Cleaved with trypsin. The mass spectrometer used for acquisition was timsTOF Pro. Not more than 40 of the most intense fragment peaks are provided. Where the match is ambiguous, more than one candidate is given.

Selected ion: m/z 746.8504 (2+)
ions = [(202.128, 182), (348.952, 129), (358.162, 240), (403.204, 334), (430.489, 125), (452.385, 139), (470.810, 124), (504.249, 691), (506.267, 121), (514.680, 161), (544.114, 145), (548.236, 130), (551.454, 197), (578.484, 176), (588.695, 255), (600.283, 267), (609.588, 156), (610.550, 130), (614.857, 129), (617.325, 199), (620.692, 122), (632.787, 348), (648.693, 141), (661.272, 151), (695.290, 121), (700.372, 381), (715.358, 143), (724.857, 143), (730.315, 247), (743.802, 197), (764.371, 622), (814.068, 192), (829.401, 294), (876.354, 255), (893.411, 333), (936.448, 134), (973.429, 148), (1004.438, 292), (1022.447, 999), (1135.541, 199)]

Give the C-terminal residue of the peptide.
R, arginine.

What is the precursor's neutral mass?
Applying (m/z − 1.00728) × 2 yields 1491.686 Da.

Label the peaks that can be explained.
403.204: y3+ +NNR | 504.249: y4+ +T | 617.325: y5+ +L | 764.371: y6+ +M[Oxidation] | 893.411: y7+ +E | 1022.447: y8+ +E | 1135.541: y9+ +L | 632.787: y10++ +E | 358.162: b3+ +IDE | 600.283: b5+ +LE | 876.354: b7+ +EM[Oxidation] | 700.372: y6-CH4SO+ | 1004.438: y8-H2O+

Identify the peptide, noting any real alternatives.
IDELEEM[Oxidation]LTNNR [99%]